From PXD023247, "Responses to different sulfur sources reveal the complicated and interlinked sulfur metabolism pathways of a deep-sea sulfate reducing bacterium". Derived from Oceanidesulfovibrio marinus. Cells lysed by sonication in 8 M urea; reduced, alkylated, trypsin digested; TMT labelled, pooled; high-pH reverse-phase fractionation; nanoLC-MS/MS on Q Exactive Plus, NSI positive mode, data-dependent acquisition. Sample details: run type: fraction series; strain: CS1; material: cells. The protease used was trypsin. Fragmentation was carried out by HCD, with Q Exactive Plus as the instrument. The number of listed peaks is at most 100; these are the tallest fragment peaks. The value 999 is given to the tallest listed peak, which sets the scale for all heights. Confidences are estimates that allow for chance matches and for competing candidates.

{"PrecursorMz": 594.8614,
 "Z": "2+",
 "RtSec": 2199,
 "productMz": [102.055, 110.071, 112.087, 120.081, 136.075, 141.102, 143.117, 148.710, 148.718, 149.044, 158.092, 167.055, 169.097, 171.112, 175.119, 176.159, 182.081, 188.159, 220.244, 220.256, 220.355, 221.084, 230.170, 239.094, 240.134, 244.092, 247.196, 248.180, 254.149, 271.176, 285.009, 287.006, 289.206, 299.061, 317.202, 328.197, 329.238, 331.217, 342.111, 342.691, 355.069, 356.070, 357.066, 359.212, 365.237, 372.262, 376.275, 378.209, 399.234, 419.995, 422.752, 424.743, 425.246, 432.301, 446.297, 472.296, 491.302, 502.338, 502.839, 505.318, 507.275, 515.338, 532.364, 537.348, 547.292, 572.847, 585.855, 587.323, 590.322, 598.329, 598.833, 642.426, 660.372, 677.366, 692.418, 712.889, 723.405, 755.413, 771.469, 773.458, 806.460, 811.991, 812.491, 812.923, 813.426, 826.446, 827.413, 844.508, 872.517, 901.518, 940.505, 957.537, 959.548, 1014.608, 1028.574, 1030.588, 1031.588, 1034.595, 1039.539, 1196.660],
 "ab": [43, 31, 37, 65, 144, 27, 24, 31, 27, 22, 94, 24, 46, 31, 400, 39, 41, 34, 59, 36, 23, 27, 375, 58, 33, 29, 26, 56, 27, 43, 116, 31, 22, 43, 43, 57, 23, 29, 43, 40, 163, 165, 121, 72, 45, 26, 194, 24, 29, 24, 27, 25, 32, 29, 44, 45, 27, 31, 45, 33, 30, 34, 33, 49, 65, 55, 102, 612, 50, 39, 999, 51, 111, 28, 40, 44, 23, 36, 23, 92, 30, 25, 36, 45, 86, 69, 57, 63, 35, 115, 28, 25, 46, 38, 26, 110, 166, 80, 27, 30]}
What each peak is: y1 +R at 175.12 | y6 at 642.43 | y7 +E at 771.47 | y8 +T at 872.52 | b1 +(tmt)-S at 317.20 | b3 +TE at 547.29 | b4 +L at 660.37 | b5 +L at 773.46 | b7 +AG at 901.52 | b8 +L at 1014.61 | y1-NH3 at 158.09 | y2-NH3 at 271.18 | y3-NH3 at 328.20 | y4-NH3 at 399.23 | a1 at 289.21 | parent-H2O++ at 585.86 | immonium E at 102.06 | immonium R-NH3 at 112.09 | whole tag at 230.17
Call: (tmt)-STELLAGLR (confidence 99%)
Formula: C49[13C]4H94N13[15N]O16; Monoisotopic mass: 1187.7077 Da; Mass error: +0.5 ppm; Intensity explained: 24%; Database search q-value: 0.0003; Neutral mass: 1187.708 Da; Order not shown by the fragments: A6-G7